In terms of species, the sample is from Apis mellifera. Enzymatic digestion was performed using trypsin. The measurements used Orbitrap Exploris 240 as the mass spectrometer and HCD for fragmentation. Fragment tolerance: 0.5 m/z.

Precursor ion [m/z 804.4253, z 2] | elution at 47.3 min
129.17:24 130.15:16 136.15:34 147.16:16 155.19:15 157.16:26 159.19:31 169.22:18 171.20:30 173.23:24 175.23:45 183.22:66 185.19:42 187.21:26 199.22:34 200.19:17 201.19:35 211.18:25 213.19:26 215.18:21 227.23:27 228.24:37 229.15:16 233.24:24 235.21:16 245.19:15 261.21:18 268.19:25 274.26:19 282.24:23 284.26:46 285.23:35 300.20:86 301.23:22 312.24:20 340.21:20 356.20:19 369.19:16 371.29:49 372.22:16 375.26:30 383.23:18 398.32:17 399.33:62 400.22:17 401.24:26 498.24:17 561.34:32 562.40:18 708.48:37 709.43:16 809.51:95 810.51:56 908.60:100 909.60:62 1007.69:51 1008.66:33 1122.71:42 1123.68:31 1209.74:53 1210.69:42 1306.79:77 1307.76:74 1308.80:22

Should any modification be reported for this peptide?
None.

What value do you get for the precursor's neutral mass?
1606.836 Da, obtained as 2 × (m/z − 1.00728).

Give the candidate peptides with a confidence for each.
* ISTPSDVVTFWTVR, probability 99%

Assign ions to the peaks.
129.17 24 unknown
130.15 16 unknown
136.15 34 unknown
147.16 16 unknown
155.19 15 unknown
157.16 26 y1-H2O
159.19 31 immonium W
169.22 18 unknown
171.20 30 unknown
173.23 24 a2
175.23 45 y1
183.22 66 b2-H2O
185.19 42 unknown
187.21 26 unknown
199.22 34 unknown
200.19 17 unknown
201.19 35 b2
211.18 25 unknown
213.19 26 unknown
215.18 21 unknown
227.23 27 unknown
228.24 37 unknown
229.15 16 unknown
233.24 24 unknown
235.21 16 unknown
245.19 15 unknown
261.21 18 unknown
268.19 25 unknown
274.26 19 y2 or a3
282.24 23 unknown
284.26 46 b3-H2O
285.23 35 unknown
300.20 86 unknown
301.23 22 unknown
312.24 20 unknown
340.21 20 unknown
356.20 19 unknown
369.19 16 unknown
371.29 49 a4
372.22 16 unknown
375.26 30 y3
383.23 18 unknown
398.32 17 unknown
399.33 62 b4
400.22 17 b4 iso1
401.24 26 unknown
498.24 17 unknown
561.34 32 y4
562.40 18 unknown
708.48 37 y5
709.43 16 y5 iso1
809.51 95 y6
810.51 56 y6 iso1
908.60 100 y7
909.60 62 y7 iso1
1007.69 51 y8
1008.66 33 y8 iso1
1122.71 42 y9
1123.68 31 y9 iso1
1209.74 53 y10
1210.69 42 y10 iso1
1306.79 77 y11
1307.76 74 y11 iso1
1308.80 22 unknown

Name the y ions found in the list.
y1, y3, y4, y5, y6, y7, y8, y9, y10 and y11.